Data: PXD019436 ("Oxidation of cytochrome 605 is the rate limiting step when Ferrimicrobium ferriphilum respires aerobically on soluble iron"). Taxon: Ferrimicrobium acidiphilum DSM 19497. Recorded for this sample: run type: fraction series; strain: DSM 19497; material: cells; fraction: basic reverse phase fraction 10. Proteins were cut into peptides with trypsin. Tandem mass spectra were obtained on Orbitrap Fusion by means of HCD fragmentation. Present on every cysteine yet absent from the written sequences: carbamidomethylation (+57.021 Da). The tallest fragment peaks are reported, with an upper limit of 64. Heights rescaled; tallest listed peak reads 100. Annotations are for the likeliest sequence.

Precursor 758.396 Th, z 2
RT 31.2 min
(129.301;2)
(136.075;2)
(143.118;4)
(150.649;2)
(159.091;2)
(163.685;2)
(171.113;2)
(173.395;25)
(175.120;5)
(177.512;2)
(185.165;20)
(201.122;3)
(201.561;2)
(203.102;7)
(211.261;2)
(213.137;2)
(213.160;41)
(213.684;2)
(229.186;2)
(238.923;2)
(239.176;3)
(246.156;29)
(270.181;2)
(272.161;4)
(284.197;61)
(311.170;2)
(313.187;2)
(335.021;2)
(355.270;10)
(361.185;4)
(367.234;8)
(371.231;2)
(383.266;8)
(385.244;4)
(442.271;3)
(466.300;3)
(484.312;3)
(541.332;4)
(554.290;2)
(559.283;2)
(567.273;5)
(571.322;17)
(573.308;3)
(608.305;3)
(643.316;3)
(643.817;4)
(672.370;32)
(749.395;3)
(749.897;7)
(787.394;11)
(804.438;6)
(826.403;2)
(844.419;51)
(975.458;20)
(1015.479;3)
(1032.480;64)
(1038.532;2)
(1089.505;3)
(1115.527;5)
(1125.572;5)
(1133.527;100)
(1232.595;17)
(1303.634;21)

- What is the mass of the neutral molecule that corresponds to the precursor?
  Multiplying (m/z − 1.00728) by 2 gives a neutral mass of 1514.777 Da.

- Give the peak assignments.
  1133.527 (y11); 1032.480 (y10); 284.197 (b3); 844.419 (b9); 213.160 (b2); 672.370 (b7); 246.156 (y2); 1303.634 (y13); 185.165 (a2); 975.458 (y9); 1232.595 (y12); 571.322 (y5); 787.394 (y7); 355.270 (a4); 383.266 (b4); 175.120 (y1); 1115.527 (y11-H2O); 567.273 (y11++); 385.244 (int. LAVT); 143.118 (int. AV-CO); 272.161 (int. AVT); 361.185 (y3); 541.332 (b6); 643.817 (y13-H2O++ isotope); 201.122 (int. VT); 484.312 (b5); 749.395 (prec-H2O++); 466.300 (b5-H2O); 643.316 (y13-H2O++); 171.113 (int. AV); 554.290 (y5-NH3)

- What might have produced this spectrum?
  #1 VLAVTGMGDTPIDAR: 0.99

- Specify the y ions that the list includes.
  y1, y2, y3, y5, y7, y9, y10, y11, y12 and y13.

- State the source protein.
  Phosphoribosylamine--glycine ligase (purD, A0A0D8FVE0), residues 378 to 392.